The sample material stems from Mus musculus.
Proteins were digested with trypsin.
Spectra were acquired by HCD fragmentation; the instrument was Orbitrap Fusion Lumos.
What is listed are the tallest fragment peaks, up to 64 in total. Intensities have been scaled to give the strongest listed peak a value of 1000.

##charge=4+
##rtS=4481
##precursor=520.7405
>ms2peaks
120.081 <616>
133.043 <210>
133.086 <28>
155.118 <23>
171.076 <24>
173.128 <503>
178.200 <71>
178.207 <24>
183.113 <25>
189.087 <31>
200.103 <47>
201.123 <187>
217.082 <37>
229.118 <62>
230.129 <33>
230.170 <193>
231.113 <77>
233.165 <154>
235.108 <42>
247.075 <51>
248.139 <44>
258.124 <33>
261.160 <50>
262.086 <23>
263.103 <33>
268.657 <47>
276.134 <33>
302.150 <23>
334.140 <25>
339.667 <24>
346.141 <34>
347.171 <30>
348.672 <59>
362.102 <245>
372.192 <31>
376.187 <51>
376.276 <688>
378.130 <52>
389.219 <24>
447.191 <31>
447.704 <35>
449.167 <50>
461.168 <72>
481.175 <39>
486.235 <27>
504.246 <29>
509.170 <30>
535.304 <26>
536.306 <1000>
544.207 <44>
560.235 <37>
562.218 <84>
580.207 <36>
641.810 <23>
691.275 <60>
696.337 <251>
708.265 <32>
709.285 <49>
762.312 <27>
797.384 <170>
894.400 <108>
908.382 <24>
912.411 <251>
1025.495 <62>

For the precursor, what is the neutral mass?
2078.933 Da, calculated as (m/z − 1.00728) × 4.

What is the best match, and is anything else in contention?
* TVMDDFAQFLDTC[Carbamidomethyl]C[Carbamidomethyl]K[TMT6plex] (confidence 99%)

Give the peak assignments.
120.081  Imm-F
133.043  Imm-C(cam)
173.128  a2
183.113  b2-H2O
189.087  internal DT-CO
200.103  internal AQ
201.123  b2
217.082  internal DT
229.118  internal LD
230.170  tag ion
233.165  internal FL-CO
235.108  internal DF-CO
247.075  internal MD
248.139  internal QF-CO
261.160  internal FL
262.086  internal TC[Carbamidomethyl]
263.103  internal DF
268.657  y2²⁺
276.134  internal QF
334.140  internal DFA
346.141  internal VMD
347.171  internal FAQ
348.672  y3²⁺
362.102  internal MDD
376.187  internal FLD
376.276  y1
378.130  internal DDF
389.219  internal QFL
447.191  b4
447.704  y5-H2O²⁺
449.167  internal DDFA
461.168  internal VMDD
504.246  y6-H2O²⁺
509.170  internal MDDF
536.306  y2
544.207  b5-H2O
562.218  b5
641.810  y8-H2O²⁺
691.275  b6-H2O
696.337  y3
709.285  b6
762.312  b7-H2O
797.384  y4
894.400  y5-H2O
908.382  b8
912.411  y5
1025.495  y6

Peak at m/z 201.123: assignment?
Assignment for m/z 201.123: b2, i.e. the first 2 residues (TV), charge 1+.

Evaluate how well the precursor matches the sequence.
From the calculated m/z, 520.7401, an error of +0.7 ppm follows.

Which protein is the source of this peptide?
Albumin (Alb, P07724), residues 570 to 584.